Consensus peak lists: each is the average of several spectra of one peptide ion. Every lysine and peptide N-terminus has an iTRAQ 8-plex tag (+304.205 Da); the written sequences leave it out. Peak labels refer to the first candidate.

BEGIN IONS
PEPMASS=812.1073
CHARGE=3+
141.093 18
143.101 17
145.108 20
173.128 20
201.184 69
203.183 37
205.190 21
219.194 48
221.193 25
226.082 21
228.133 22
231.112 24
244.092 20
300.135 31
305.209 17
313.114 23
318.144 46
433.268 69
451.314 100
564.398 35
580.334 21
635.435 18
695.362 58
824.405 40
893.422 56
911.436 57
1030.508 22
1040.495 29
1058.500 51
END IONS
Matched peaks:
internal-NE-H2O 226.082
internal-IN 228.133
internal-NE 244.092
cleaved tag 305.209
b(1) 433.268
y(1) 451.314
y(2) 564.398
b(2) 580.334
y(3) 635.435
b(3) 695.362
b(4) 824.405
b(5)-H2O 893.422
b(5) 911.436
a(6) 1030.508
b(6)-H2O 1040.495
b(6) 1058.500
Best candidate: QFDESFINESAINAIK
Confidence in the match: near certain, 99%
Formula: C95[13C]14H172N26[15N]2O34
Matched intensity: 61%
Backbone bonds with an ion: 9 of 15
Source protein: Protein MET1, chloroplastic (MET1, Q94BS2)
Location: 312-327
Residues the ladder does not order: I7-N13

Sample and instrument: The sample comes from Arabidopsis thaliana. Acquired with HCD fragmentation.